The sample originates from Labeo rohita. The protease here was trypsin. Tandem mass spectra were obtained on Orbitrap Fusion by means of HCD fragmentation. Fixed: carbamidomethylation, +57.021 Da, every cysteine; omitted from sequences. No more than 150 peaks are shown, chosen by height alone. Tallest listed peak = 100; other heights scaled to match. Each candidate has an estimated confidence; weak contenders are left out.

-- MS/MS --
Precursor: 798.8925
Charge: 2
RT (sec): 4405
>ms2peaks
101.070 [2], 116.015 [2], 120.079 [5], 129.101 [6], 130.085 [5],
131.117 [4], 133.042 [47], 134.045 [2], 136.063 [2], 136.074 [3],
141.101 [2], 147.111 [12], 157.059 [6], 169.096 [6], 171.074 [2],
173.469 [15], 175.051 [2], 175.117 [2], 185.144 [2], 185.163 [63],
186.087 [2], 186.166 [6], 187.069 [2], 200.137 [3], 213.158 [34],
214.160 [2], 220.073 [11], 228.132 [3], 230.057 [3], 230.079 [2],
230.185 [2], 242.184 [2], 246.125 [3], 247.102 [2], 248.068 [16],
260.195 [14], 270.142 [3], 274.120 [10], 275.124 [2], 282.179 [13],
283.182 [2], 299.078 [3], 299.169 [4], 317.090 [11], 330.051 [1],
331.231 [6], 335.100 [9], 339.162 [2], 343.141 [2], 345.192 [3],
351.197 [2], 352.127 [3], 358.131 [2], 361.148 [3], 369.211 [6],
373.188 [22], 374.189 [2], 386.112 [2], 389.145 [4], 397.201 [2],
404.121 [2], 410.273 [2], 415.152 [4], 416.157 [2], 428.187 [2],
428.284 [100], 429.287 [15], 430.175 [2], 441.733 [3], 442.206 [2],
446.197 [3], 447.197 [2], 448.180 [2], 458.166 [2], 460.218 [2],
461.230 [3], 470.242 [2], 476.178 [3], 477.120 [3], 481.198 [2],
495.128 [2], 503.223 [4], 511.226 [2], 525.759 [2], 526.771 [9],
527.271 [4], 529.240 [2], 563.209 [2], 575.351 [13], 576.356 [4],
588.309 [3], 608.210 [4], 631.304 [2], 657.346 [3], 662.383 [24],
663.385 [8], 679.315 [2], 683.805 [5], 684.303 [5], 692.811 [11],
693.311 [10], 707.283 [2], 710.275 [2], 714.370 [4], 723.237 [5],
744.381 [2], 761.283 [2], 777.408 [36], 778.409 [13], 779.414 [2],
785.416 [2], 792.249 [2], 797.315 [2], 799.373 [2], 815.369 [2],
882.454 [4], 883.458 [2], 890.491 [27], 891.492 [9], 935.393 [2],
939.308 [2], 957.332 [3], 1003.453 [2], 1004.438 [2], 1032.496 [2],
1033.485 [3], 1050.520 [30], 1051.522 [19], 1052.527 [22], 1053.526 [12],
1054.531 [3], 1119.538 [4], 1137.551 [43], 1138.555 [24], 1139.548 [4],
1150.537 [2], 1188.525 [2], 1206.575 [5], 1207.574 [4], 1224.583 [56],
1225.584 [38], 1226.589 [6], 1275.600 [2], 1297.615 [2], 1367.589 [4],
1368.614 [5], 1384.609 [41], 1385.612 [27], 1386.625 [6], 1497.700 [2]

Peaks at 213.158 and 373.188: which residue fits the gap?
The peaks are 160.030 apart, matching cysteine (C) with carbamidomethylation with residue mass 160.031.

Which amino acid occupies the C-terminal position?
K, lysine.

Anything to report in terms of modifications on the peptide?
No, there is none to report.

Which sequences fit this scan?
VLCSSCLDSFPALK (0.99)

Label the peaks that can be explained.
immonium F 120.079, y1-H2O 129.101, y1-NH3 130.085, immonium C(cam) 133.042, immonium C(cam)+i 134.045, PA-CO internal 141.101, y1 147.111, PA internal 169.096, a2 185.163, a2+i 186.166, b2 213.158, b2+i 214.160, CS-CO internal 220.073, CS-H2O internal 230.057, y2-H2O 242.184, LC-CO internal 246.125, CS internal 248.068, y2 260.195, LC internal 274.120, LC internal+i 275.124, PAL internal 282.179, PAL internal+i 283.182, CSS-H2O internal 317.090, y3 331.231, CSS internal 335.100, LCS-H2O internal 343.141, a3 345.192, LCS internal 361.148, b3 373.188, b3+i 374.189, CLD internal 389.145, y4-H2O 410.273, y4 428.284, y4+i 429.287, b4-H2O 442.206, LCSS internal 448.180, b4 460.218, SCLD internal 476.178, CSSC internal 495.128, y9^2 525.759, b5-H2O 529.240, y5 575.351, y5+i 576.356, y6 662.383, y6+i 663.385, y12-H2O^2 683.805, y12-H2O^2+i 684.303, y12^2 692.811, y12^2+i 693.311, b6 707.283, y7 777.408, y7+i 778.409, y7+2i 779.414, y8 890.491, y8+i 891.492, b8 935.393, y9-NH3 1033.485, y9 1050.520, y9+i 1051.522, y9+2i 1052.527, y9+3i 1053.526, y10-H2O 1119.538, y10 1137.551, y10+i 1138.555, y11-H2O 1206.575, y11-H2O+i 1207.574, y11 1224.583, y11+i 1225.584, y11+2i 1226.589, y12-NH3 1367.589, y12 1384.609, y12+i 1385.612, y12+2i 1386.625, y13 1497.700

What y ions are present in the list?
y1, y2, y3, y4, y5, y6, y7, y8, y9, y10, y11, y12 and y13.